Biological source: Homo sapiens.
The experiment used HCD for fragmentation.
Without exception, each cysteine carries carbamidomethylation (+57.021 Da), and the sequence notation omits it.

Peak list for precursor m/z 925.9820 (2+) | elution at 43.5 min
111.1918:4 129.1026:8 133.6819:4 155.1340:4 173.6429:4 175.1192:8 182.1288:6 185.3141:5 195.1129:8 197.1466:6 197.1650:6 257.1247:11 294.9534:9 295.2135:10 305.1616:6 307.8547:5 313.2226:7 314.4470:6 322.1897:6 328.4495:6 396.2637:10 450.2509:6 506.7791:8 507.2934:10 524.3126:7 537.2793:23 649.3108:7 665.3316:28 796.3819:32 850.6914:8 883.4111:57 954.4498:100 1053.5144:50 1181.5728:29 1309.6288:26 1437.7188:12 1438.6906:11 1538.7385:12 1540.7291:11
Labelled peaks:
954.4498 y8
883.4111 y7
1053.5144 y9
796.3819 y6
1181.5728 y10
665.3316 y5
1309.6288 y11
537.2793 y4
1437.7188 y12
1538.7385 y13
257.1247 internal QQ
396.2637 b4-H2O
295.2135 b3-H2O
175.1192 y1
313.2226 b3
524.3126 b5-H2O
182.1288 b2-H2O
450.2509 y3
322.1897 y2
305.1616 y2-NH3
Proposed sequence: KALTQQQVASMQSQFR
Assignment confidence: 99%
Elemental formula: C78H131N25O25S; Precursor error: +1.4 ppm; Bond coverage: 13 of 15; From protein: Ferredoxin-fold anticodon-binding domain-containing protein 1 (FDXACB1, Q9BRP7); Residues: 597-612; Precursor neutral mass: 1849.949 Da; Order not shown by the fragments: K1-L3